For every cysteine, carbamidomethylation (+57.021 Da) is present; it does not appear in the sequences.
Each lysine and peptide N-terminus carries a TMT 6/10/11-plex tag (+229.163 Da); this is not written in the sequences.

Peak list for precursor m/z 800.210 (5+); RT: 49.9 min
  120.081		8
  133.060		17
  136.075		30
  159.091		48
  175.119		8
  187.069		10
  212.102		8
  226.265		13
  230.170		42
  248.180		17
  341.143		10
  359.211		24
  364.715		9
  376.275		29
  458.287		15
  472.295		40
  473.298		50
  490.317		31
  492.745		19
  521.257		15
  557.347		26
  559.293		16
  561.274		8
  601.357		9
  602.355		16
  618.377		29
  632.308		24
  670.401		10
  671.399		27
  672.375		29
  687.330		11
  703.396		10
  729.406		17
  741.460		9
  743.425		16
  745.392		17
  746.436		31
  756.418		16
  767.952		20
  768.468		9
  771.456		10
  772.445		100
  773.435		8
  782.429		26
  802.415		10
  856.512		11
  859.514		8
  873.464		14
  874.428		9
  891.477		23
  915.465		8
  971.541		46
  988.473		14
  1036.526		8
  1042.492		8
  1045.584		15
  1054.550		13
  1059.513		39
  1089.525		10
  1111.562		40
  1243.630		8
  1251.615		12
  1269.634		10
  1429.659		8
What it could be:
* EAELENSGLALYDGKDGTDGETEVGEIQQNK	probable, 90%
PTMs: only the fixed ones | Molecular formula: C161[13C]12H277N40[15N]3O64 | Calculated monoisotopic mass: 3996.0056 Da | Explained intensity: 37% | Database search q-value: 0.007 | Protein match: Zinc finger CCHC domain-containing protein 8 (ZCCHC8, Q6NZY4) | Order taken from the database: A2-E3, E5-N6, S7-G8, L9-A10, L11-V24, G25-E26
Peaks accounted for:
  120.081		8 [unknown]
  133.060		17 [unknown]
  136.075		30 [immonium Y]
  159.091		48 [unknown]
  175.119		8 [unknown]
  187.069		10 [unknown]
  212.102		8 [unknown]
  226.265		13 [unknown]
  230.170		42 [intact tag]
  248.180		17 [unknown]
  341.143		10 [unknown]
  359.211		24 [b(1)]
  364.715		9 [unknown]
  376.275		29 [y(1)]
  458.287		15 [unknown]
  472.295		40 [unknown]
  473.298		50 [y(2)-NH3]
  490.317		31 [y(2)]
  492.745		19 [unknown]
  521.257		15 [unknown]
  557.347		26 [unknown]
  559.293		16 [b(3)]
  561.274		8 [unknown]
  601.357		9 [y(3)-NH3]
  602.355		16 [unknown]
  618.377		29 [y(3)]
  632.308		24 [unknown]
  670.401		10 [unknown]
  671.399		27 [unknown]
  672.375		29 [b(4)]
  687.330		11 [unknown]
  703.396		10 [unknown]
  729.406		17 [y(4)-NH3]
  741.460		9 [unknown]
  743.425		16 [unknown]
  745.392		17 [unknown]
  746.436		31 [y(4)]
  756.418		16 [unknown]
  767.952		20 [unknown]
  768.468		9 [unknown]
  771.456		10 [unknown]
  772.445		100 [unknown]
  773.435		8 [unknown]
  782.429		26 [unknown]
  802.415		10 [unknown]
  856.512		11 [unknown]
  859.514		8 [y(5)]
  873.464		14 [unknown]
  874.428		9 [unknown]
  891.477		23 [unknown]
  915.465		8 [b(6)]
  971.541		46 [y(6)-NH3]
  988.473		14 [unknown]
  1036.526		8 [unknown]
  1042.492		8 [b(8)-NH3]
  1045.584		15 [y(7)]
  1054.550		13 [unknown]
  1059.513		39 [b(8)]
  1089.525		10 [unknown]
  1111.562		40 [unknown]
  1243.630		8 [b(10)]
  1251.615		12 [unknown]
  1269.634		10 [unknown]
  1429.659		8 [unknown]

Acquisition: The origin of the sample is Homo sapiens. The digest was prepared with trypsin. Data were collected with HCD fragmentation on Orbitrap Fusion.